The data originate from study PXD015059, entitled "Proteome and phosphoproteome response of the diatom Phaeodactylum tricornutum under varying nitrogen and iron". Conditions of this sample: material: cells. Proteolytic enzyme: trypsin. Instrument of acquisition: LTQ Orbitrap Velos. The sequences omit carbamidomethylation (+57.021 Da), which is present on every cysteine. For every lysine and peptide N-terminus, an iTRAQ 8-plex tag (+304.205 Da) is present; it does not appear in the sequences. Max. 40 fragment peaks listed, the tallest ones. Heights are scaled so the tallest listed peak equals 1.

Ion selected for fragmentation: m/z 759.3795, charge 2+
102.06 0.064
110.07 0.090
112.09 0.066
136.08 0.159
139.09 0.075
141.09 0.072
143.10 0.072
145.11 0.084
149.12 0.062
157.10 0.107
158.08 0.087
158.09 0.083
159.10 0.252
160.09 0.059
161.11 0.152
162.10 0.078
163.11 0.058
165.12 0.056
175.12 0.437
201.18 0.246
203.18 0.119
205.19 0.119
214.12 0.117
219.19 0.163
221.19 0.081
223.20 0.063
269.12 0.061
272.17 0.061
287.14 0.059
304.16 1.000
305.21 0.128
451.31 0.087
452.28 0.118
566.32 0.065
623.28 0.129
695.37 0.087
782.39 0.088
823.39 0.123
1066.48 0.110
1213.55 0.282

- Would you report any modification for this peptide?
  Yes, list deamidation on Q9.

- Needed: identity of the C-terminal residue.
  The residue is arginine (R).

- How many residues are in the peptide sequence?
  Residue count: 10.

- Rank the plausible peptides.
  #1 FNESIGFDQ[+0.9840]R | very high, 99%

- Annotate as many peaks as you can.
  102.06 [immonium E], 112.09 [immonium R-NH3], 158.09 [y(1)-NH3], 175.12 [y(1)], 287.14 [y(2)-NH3], 304.16 [y(2)], 452.28 [b(1)], 566.32 [b(2)], 623.28 [y(5)], 695.37 [b(3)], 782.39 [b(4)], 823.39 [y(7)], 1066.48 [y(9)]

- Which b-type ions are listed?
  b1, b2, b3 and b4.

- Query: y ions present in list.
  y1, y2, y5, y7 and y9.